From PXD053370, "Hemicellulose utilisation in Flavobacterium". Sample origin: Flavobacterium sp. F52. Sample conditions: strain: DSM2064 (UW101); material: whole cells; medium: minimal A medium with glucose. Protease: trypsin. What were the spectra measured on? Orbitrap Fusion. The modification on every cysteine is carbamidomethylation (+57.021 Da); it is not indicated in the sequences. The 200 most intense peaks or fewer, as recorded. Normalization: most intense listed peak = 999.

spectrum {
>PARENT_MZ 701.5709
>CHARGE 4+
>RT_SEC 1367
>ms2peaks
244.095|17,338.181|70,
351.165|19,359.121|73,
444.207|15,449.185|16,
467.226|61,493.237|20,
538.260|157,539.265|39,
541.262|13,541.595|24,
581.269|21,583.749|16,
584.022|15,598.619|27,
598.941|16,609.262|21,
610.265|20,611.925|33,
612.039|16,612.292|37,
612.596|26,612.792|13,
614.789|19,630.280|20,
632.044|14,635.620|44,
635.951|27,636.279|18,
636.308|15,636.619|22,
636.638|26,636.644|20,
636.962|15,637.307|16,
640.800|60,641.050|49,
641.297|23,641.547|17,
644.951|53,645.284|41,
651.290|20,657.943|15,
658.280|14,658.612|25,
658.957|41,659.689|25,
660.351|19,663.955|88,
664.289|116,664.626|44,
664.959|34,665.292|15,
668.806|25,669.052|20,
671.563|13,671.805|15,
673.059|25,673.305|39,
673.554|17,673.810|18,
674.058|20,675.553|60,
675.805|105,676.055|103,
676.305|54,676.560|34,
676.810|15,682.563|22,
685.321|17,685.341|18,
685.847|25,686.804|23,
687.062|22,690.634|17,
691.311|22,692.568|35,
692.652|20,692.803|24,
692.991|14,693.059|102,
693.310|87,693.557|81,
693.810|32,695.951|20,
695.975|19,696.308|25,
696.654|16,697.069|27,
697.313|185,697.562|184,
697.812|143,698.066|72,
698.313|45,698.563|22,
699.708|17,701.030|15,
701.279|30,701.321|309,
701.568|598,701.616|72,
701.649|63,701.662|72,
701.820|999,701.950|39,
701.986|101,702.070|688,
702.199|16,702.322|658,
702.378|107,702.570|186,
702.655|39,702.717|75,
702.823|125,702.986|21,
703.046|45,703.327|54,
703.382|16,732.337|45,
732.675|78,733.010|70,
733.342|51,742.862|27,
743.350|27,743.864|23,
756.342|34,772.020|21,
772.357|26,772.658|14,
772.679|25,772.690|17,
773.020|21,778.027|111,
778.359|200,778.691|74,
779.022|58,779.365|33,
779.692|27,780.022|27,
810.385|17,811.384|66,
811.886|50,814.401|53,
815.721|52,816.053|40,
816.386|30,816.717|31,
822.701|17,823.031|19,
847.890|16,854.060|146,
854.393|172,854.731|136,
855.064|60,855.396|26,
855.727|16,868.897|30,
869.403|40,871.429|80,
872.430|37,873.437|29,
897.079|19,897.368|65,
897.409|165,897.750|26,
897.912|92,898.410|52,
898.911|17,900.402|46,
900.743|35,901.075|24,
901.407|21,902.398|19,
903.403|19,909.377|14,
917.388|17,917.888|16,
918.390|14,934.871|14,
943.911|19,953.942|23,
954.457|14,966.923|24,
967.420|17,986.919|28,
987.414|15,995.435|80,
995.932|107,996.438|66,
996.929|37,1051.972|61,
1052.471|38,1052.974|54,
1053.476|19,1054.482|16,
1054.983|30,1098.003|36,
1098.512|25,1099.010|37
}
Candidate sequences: {"NEDIHSSNIGDHDRENVGIYAEYR": "99%"}
Formula: C117H175N37O44 | Calculated mass: 2802.2594 Da | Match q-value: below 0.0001 | Precursor neutral mass: 2802.254 Da | Order not fixed by the main ion series: S6-N8, R14-N16, Y23-R24
Assignments: y2 at 338.181 | y3 at 467.226 | y4 at 538.260 | y5++ at 351.165 | y6 at 814.401 | y7 at 871.429 | y11++ at 685.341 | y12++ at 742.862 | y13++ at 811.384 | y13+++ at 541.262 | y14++ at 868.897 | y15++ at 897.409 | y15+++ at 598.619 | y16++ at 953.942 | y16+++ at 636.308 | y19++ at 1098.003 | y19+++ at 732.337 | y20+++ at 778.027 | y21+++ at 815.721 | y21++++ at 612.039 | y22+++ at 854.060 | y22++++ at 640.800 | y23+++ at 897.079 | y23++++ at 673.059 | b2 at 244.095 | b3 at 359.121 | b5 at 609.262 | b8 at 897.368 | b8++ at 449.185 | b16++ at 917.388 | b16+++ at 611.925 | b17++ at 966.923 | b17+++ at 644.951 | b18++ at 995.435 | b18+++ at 663.955 | b19++ at 1051.972 | b22+++ at 822.701 | b18-NH3++ at 986.919 | a5 at 581.269 | p-H2O++++ at 697.069 | p-NH3++++ at 697.313 | p++++ at 701.568 | y4 isotope at 539.265 | y13+++ isotope at 541.595 | y21++++ isotope at 612.292 | y16+++ isotope at 636.638 | y16+++ isotope at 636.644 | y22++++ isotope at 641.050 | y22++++ 2nd isotope at 641.297 | y22++++ 3rd isotope at 641.547 | b17+++ isotope at 645.284 | b18+++ isotope at 664.289 | b18+++ 2nd isotope at 664.626 | b18+++ 3rd isotope at 664.959 | y23++++ isotope at 673.305 | y23++++ 2nd isotope at 673.554 | y23++++ 3rd isotope at 673.810 | y11++ isotope at 685.847 | p-NH3++++ isotope at 697.562 | p-NH3++++ 2nd isotope at 697.812 | p-NH3++++ 3rd isotope at 698.066 | y19+++ isotope at 732.675 | y19+++ 2nd isotope at 733.010 | y19+++ 3rd isotope at 733.342 | y20+++ isotope at 778.359 | y20+++ 2nd isotope at 778.691 | y20+++ 3rd isotope at 779.022 | y13++ isotope at 811.886 | y21+++ isotope at 816.053 | y21+++ 2nd isotope at 816.386 | y21+++ 3rd isotope at 816.717 | b22+++ isotope at 823.031 | y22+++ isotope at 854.393 | y22+++ 2nd isotope at 854.731 | y22+++ 3rd isotope at 855.064 | y14++ isotope at 869.403 | y7 isotope at 872.430 | y7 2nd isotope at 873.437 | y15++ isotope at 897.912 | y15++ 2nd isotope at 898.410 | y15++ 3rd isotope at 898.911 | b16++ isotope at 917.888 | b16++ 2nd isotope at 918.390 | b17++ isotope at 967.420 | b18-NH3++ isotope at 987.414 | b18++ isotope at 995.932 | b18++ 2nd isotope at 996.438 | b19++ isotope at 1052.471 | b19++ 2nd isotope at 1052.974 | b19++ 3rd isotope at 1053.476 | y19++ isotope at 1098.512 | y19++ 2nd isotope at 1099.010